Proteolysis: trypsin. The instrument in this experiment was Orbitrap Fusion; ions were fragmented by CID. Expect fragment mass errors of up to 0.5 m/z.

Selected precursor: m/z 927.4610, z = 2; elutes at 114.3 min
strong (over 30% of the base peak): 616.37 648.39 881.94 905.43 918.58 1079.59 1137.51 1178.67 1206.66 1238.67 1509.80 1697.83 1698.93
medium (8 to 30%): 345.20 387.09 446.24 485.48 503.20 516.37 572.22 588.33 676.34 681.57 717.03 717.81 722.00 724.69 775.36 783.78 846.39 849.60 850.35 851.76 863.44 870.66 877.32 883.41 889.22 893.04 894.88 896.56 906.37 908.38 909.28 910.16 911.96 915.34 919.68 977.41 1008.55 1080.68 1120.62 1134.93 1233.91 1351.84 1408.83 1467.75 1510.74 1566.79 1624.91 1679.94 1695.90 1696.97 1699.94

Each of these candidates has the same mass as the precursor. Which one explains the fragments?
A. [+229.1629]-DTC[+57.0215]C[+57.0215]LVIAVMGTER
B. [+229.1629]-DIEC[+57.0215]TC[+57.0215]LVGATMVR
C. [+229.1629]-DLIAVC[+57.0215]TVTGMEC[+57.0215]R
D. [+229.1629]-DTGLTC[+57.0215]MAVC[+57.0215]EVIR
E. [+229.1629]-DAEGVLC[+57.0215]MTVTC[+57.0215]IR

[+229.1629]-DTGLTC[+57.0215]MAVC[+57.0215]EVIR, choice D. b and y ions matched to peaks: 5 for A, 5 for B, 3 for C, 23 for D and 6 for E.

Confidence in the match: high
Peaks accounted for:
- y3, 387.09
- y4, 516.37
- y5, 676.34
- y6, 775.36
- y7, 846.39
- y8, 977.41
- y9, 1137.51
- y10, 1238.67
- y11, 1351.84
- y12, 1408.83
- y13, 1509.80
- b1, 345.20
- b2, 446.24
- b3, 503.20
- b4, 616.37
- b6, 877.32
- b7, 1008.55
- b8, 1079.59
- b9, 1178.67
- b11, 1467.75
- b12, 1566.79
- b13, 1679.94
- y9-NH3, 1120.62
- b3-H2O, 485.48
- a4, 588.33
- a6, 849.60
- precursor-H2O++, 918.58
- b8 13C, 1080.68
- y13 13C, 1510.74